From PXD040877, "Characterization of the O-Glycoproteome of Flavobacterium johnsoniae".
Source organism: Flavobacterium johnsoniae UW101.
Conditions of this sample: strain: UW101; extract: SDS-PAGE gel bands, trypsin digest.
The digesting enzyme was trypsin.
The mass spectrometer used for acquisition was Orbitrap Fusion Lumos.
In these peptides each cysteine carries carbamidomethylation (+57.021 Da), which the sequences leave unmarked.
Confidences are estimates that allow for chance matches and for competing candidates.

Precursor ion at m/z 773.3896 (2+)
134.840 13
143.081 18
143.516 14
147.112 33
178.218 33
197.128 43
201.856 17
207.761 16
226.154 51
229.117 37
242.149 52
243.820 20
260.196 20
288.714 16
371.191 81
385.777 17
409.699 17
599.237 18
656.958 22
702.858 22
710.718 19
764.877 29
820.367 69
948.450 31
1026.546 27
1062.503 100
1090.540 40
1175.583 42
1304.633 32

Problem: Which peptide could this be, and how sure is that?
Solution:
1) AAVEINKSDDENLK (confident, 99%)

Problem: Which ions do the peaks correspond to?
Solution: 147.112 y1 | 260.196 y2 | 820.367 y7 | 1062.503 y9 | 1175.583 y10 | 1304.633 y11 | 143.081 b2 | 242.149 b3 | 371.191 b4 | 764.877 precursor-NH3(2+) | 229.117 internal-VE

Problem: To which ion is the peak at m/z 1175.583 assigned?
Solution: The signal at m/z 1175.583 is annotated y10: the last 10 residues (INKSDDENLK), charge 1+.

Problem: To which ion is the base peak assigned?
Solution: m/z 1062.503 is labelled y9, which refers to the last 9 residues (NKSDDENLK), charge 1+.

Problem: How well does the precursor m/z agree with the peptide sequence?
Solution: Since the calculated m/z is 773.3914, the error works out to -2.3 ppm.